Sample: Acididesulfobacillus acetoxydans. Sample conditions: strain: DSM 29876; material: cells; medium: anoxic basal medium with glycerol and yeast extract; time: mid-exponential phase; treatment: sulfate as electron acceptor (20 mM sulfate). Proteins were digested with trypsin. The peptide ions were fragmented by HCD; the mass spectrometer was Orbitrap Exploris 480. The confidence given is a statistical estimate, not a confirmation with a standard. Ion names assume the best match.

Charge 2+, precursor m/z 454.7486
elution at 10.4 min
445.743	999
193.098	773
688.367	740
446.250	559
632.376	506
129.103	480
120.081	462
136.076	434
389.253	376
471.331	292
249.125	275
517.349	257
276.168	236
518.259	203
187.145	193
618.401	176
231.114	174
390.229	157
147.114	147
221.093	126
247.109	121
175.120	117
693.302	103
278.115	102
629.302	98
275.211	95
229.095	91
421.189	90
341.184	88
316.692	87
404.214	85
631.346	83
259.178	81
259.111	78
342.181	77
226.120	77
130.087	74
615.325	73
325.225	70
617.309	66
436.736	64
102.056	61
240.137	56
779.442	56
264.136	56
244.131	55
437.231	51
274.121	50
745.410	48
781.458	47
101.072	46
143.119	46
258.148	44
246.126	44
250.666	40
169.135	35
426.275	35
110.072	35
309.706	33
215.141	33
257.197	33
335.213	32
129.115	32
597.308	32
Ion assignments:
175.120 → y1
276.168 → y2
389.253 → y3
517.349 → y4
259.178 → y4^2+
632.376 → y5
316.692 → y5^2+
779.442 → y6
390.229 → y6^2+
250.666 → y4-NH3^2+
259.111 → b2-H2O
102.056 → a1
249.125 → a2
445.743 → precursor-H2O^2+
120.081 → imm(F)
129.115 → imm(R)
Match: EFDKLTR
Conf.: 99%
Modifications: none
Mass error: +6.9 ppm
Share of listed intensity explained: 37%
Bonds covered: 6 of 6
Species: Acididesulfobacillus acetoxydans
Order not shown by the fragments: none
Another precursor seems to contribute: GYGLNGAEK (2+, m/z 454.73): y1 147.114, b2 221.093, b3 278.115, y4 404.214, y5 518.259, y6 631.346, y7 688.367